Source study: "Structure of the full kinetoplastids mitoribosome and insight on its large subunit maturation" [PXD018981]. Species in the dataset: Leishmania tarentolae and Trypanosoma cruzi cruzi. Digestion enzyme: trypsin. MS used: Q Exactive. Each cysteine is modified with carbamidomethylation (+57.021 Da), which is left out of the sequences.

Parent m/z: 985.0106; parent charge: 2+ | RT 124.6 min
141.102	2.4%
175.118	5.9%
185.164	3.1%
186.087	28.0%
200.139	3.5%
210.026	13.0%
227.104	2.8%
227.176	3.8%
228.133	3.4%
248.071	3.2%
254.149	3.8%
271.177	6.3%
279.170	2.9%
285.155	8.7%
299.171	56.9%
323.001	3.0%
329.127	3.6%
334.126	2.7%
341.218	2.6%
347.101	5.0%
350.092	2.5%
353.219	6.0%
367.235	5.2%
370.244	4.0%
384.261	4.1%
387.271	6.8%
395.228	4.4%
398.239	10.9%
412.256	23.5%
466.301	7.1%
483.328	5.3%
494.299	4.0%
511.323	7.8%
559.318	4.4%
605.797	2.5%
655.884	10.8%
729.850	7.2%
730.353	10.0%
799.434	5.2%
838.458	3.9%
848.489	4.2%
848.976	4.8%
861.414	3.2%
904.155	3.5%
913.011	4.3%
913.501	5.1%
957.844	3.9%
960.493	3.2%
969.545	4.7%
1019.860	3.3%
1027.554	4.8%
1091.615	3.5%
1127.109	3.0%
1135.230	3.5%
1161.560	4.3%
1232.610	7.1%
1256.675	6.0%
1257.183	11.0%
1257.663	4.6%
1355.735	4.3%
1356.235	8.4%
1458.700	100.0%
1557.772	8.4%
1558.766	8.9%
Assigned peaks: [(175.118, "y1"), (387.271, "y3"), (559.318, "y5"), (960.493, "y8"), (1161.560, "y10"), (1232.610, "y11"), (1458.700, "y13"), (729.850, "y13^2"), (1557.772, "y14"), (186.087, "b2"), (299.171, "b3"), (412.256, "b4"), (511.323, "b5"), (370.244, "y3-17"), (395.228, "b4-17"), (494.299, "b5-17"), (271.177, "a3"), (384.261, "a4"), (483.328, "a5"), (200.139, "NI-28 internal"), (227.104, "PE internal"), (227.176, "IL internal"), (228.133, "NI internal"), (341.218, "NIL internal"), (730.353, "y13^2+i"), (1558.766, "y14+i")]
Proposed sequence: ANILVPEANSSWQGDVIR (0.99)
Calculated mass: 1968.0065 Da; Bond coverage: 10 of 17